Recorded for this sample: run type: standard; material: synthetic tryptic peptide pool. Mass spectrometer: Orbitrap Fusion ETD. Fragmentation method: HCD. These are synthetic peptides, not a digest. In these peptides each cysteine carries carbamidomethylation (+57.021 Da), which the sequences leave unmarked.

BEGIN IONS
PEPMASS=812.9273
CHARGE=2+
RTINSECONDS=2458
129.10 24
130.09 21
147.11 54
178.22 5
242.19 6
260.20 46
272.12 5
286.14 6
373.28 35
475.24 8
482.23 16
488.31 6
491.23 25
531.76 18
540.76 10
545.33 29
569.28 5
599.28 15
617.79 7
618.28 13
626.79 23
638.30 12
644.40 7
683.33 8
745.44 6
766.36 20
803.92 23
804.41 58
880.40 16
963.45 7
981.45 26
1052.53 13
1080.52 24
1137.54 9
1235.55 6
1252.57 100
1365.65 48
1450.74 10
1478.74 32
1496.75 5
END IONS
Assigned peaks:
| m/z | ion |
|---|---|
| 129.10 | y1-H2O+ |
| 130.09 | y1-NH3+ |
| 147.11 | y1+ |
| 242.19 | y2-H2O+ |
| 260.20 | y2+ |
| 272.12 | internal VGD |
| 286.14 | internal GDL |
| 373.28 | y3+ |
| 475.24 | b4+ |
| 482.23 | b8-H2O++ |
| 488.31 | y4+ |
| 491.23 | b8++ |
| 531.76 | b9-H2O++ |
| 540.76 | b9++ |
| 545.33 | y5+ |
| 569.28 | b10++ |
| 617.79 | b11-H2O++ |
| 618.28 | b11-NH3++ |
| 626.79 | b11++ |
| 638.30 | b5+ |
| 644.40 | y6+ |
| 683.33 | b12++ |
| 745.44 | y7+ |
| 766.36 | b6+ |
| 803.92 | prec-H2O++ |
| 804.41 | prec-NH3++ |
| 880.40 | b7+ |
| 981.45 | b8+ |
| 1052.53 | a9+ |
| 1080.52 | b9+ |
| 1137.54 | b10+ |
| 1235.55 | b11-NH3+ |
| 1252.57 | b11+ |
| 1365.65 | b12+ |
| 1450.74 | y13-H2O+ |
| 1478.74 | b13+ |
Best candidate: RGNFYQNTVGDLLK - 99%
Modified residues: none
Calculated mass: 1623.8369 Da
Error: +1.9 ppm
Share of listed intensity explained: 96%
Backbone bonds with an ion: 10 of 13
Order not fixed by the main ion series: R1-F4